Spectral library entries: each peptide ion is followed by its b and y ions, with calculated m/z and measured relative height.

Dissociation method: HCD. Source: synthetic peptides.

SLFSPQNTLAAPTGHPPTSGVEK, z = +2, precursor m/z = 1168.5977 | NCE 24
<peaks>
814.430:1.00 [y(8)]
951.489:1.00 [y(9)]
995.005:0.40 [y(20)^2+]
1068.540:0.20 [y(21)^2+]
1130.584:0.20 [b(11)]
1206.611:0.80 [y(12)]
1277.648:0.40 [y(13)]
1348.686:0.20 [y(14)]
1522.765:0.40 [b(15)]
</peaks>

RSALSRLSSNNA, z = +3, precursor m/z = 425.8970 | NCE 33
<peaks>
158.092:0.02 [b(3)^2+]
204.098:0.03 [y(2)]
244.140:0.05 [b(2)]
315.178:0.60 [b(3)]
336.201:0.41 [b(6)^2+]
392.743:0.15 [b(7)^2+]
428.262:0.13 [b(4)]
436.259:0.43 [b(8)^2+]
479.775:0.40 [b(9)^2+]
515.294:0.08 [b(5)]
536.797:1.00 [b(10)^2+]
593.818:0.35 [b(11)^2+]
</peaks>

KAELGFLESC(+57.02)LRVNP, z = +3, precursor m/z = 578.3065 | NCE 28
<peaks>
116.071:1.00 [y(1)]
200.139:0.04 [b(2)]
230.114:0.08 [y(2)]
329.182:0.04 [y(3)]
379.703:0.03 [y(6)^2+]
380.224:0.05 [b(7)^2+]
423.219:0.06 [y(7)^2+]
442.266:0.08 [b(4)]
444.745:0.05 [b(8)^2+]
485.283:0.14 [y(4)]
499.287:0.07 [b(5)]
598.367:0.25 [y(5)]
646.356:0.67 [b(6)]
702.869:0.24 [y(12)^2+]
752.403:0.30 [b(13)^2+]
758.398:0.21 [y(6)]
759.440:0.36 [b(7)]
809.424:0.78 [b(14)^2+]
845.430:0.41 [y(7)]
888.483:0.18 [b(8)]
974.472:0.13 [y(8)]
1135.545:0.03 [b(10)]
</peaks>

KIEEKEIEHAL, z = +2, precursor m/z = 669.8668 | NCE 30
<peaks>
132.102:0.04 [y(1)]
203.139:0.09 [y(2)]
242.186:0.16 [b(2)]
340.198:0.31 [y(3)]
371.229:0.10 [b(3)]
469.241:0.11 [y(4)]
500.271:0.08 [b(4)]
549.277:0.09 [y(9)^2+]
568.801:0.67 [b(9)^2+]
582.325:0.12 [y(5)]
604.320:1.00 [b(10)^2+]
605.819:0.19 [y(10)^2+]
628.366:0.05 [b(5)]
711.367:0.10 [y(6)]
757.409:0.05 [b(6)]
839.462:0.16 [y(7)]
870.493:0.09 [b(7)]
968.505:0.14 [y(8)]
999.536:0.15 [b(8)]
1097.547:0.39 [y(9)]
1136.595:0.03 [b(9)]
1210.631:0.12 [y(10)]
</peaks>

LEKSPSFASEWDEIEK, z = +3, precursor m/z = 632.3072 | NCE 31
<peaks>
147.113:0.13 [y(1)]
243.134:0.20 [b(2)]
276.155:0.14 [y(2)]
371.229:0.05 [b(3)]
389.239:0.15 [y(3)]
395.211:0.07 [b(7)^2+]
430.729:0.10 [b(8)^2+]
458.261:0.10 [b(4)]
518.282:0.21 [y(4)]
633.309:0.46 [y(5)]
642.346:0.14 [b(6)]
789.414:0.22 [b(7)]
819.388:1.00 [y(6)]
826.894:0.07 [y(14)^2+]
860.451:0.13 [b(8)]
947.483:0.03 [b(9)]
948.431:0.35 [y(7)]
1035.463:0.75 [y(8)]
1076.526:0.07 [b(10)]
1106.500:0.20 [y(9)]
</peaks>

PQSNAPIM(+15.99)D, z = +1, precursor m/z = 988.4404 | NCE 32
<peaks>
226.119:0.30 [b(2)]
281.080:0.42 [y(2)]
313.151:0.12 [b(3)]
394.164:0.08 [y(3)]
491.217:1.00 [y(4)]
498.231:0.55 [b(5)]
562.254:0.24 [y(5)]
595.283:0.06 [b(6)]
708.367:0.06 [b(7)]
</peaks>